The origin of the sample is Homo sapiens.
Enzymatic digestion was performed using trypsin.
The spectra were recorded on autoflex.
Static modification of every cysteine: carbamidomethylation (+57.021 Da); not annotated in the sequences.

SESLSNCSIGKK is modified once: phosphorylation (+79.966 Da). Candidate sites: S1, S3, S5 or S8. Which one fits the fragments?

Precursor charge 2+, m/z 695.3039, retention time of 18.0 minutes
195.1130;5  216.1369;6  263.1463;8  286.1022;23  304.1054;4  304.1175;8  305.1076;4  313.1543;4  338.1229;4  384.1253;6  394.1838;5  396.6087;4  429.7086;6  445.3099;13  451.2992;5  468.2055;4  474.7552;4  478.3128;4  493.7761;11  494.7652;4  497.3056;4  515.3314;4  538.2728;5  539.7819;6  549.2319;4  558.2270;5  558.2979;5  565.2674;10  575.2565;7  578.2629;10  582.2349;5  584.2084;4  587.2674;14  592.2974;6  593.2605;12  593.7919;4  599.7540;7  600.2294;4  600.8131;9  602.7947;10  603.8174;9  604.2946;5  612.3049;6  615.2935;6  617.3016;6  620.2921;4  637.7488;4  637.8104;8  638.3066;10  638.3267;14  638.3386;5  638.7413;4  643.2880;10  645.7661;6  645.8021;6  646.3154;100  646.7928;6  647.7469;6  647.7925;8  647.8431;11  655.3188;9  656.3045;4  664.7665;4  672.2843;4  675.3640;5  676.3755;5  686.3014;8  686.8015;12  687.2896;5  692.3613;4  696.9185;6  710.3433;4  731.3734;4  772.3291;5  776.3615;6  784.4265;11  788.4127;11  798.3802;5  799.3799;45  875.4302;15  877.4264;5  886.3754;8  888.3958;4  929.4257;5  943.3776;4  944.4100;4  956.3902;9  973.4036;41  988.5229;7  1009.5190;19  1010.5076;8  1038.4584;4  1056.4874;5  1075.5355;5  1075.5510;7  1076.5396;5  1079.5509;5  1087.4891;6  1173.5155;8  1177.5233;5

The modification resides on S8; written in full, SESLSNCS[Phospho]IGKK. Modification at S8 explains y5+ at 612.3049, y6+ at 772.3291 and y7+ at 886.3754; modification at S5 does not. b3+ at 304.1175, y7+ at 886.3754 and y8+ at 973.4036: consistent with S8, not with S3. Checked against b3+ at 304.1175, y10++ at 587.2674 and y8+ at 973.4036: S8 fits, no fit for S1.

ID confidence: 99%
Peak annotations:
445.31 → y4+
612.30 → y5+
772.33 → y6+
886.38 → y7+
973.40 → y8+
1173.52 → y10+
587.27 → y10++
304.12 → b3+
788.41 → y7-H3PO4+
875.43 → y8-H3PO4+
956.39 → y8-NH3+
988.52 → y9-H3PO4+
494.77 → y9-H3PO4++
1075.55 → y10-H3PO4+
538.27 → y10-H3PO4++
578.26 → y10-H2O++
602.79 → y11-H3PO4++
286.10 → b3-H2O+
646.32 → precursor-H3PO4++
686.30 → precursor-H2O++
686.80 → precursor-NH3++